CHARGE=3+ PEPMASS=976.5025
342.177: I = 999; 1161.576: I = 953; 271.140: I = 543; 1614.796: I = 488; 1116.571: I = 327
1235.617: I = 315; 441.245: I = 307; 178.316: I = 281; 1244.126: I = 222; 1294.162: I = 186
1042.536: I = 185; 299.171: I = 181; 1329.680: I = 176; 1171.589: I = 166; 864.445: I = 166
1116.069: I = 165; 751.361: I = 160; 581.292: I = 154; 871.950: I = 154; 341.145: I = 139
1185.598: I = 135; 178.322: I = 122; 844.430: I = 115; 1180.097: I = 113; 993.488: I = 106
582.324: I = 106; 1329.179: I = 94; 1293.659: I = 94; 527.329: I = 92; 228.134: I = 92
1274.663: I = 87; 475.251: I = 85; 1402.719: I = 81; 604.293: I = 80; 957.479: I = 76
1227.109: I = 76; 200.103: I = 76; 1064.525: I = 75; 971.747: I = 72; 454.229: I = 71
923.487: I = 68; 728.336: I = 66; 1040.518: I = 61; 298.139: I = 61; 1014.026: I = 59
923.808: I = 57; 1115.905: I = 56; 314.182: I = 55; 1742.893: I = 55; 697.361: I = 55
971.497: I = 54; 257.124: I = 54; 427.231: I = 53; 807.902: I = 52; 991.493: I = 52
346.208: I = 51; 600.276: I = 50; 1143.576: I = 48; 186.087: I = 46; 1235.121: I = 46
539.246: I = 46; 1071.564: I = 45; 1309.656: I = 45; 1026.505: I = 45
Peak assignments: 346.21 (y3), 475.25 (y4), 604.29 (y5), 751.36 (y6), 864.45 (y7), 993.49 (y8), 1064.53 (y9), 1161.58 (y10), 581.29 (y10 2+), 1274.66 (y11), 1402.72 (y12), 1614.80 (y14), 807.90 (y14 2+), 1742.89 (y15), 871.95 (y15 2+), 1014.03 (y18 2+), 1042.54 (y19 2+), 1116.07 (y20 2+), 1180.10 (y21 2+), 1244.13 (y22 2+), 1293.66 (y23 2+), 1329.18 (y24 2+), 271.14 (b2), 342.18 (b3), 441.25 (b4), 697.36 (b6), 844.43 (b7), 1185.60 (b11), 1143.58 (y10-H2O), 1171.59 (y21-NH3 2+), 1235.12 (y22-H2O 2+), 1235.62 (y22-NH3 2+), 923.49 (b17-H2O 2+), 314.18 (a3), 200.10 (int(QA)), 228.13 (int(VQ)), 257.12 (int(QQ)), 298.14 (int(PAE)), 299.17 (int(QAV)), 341.15 (int(PDQ)), 427.23 (int(QAVQ)), 454.23 (int(PDQL)), 1116.57 (y20 2+ isotope), 1294.16 (y23 2+ isotope), 1329.68 (y24 2+ isotope)
Possible sequences: {"(carb)-VQAVQQFGGNIKPDQLPAELFEEQAK": "highly likely"}
Mods: carbamylation on the N-terminus | Elemental formula: C130H203N35O42 | Calculated monoisotopic mass: 2926.4825 Da | Precursor mass error: +1.1 ppm | Explained intensity: 85% | Bond coverage: 19 of 25 | Precursor neutral mass: 2926.486 Da | Order not shown by the fragments: V1-Q2, G9-I11, P13-D14, Q24-K26

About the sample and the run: Sample conditions: organism: Homo sapiens; method: Orbitrap Fusion Lumos, trypsin digest, EThcD. Protein cleavage by trypsin. Precursor fragmentation: HCD.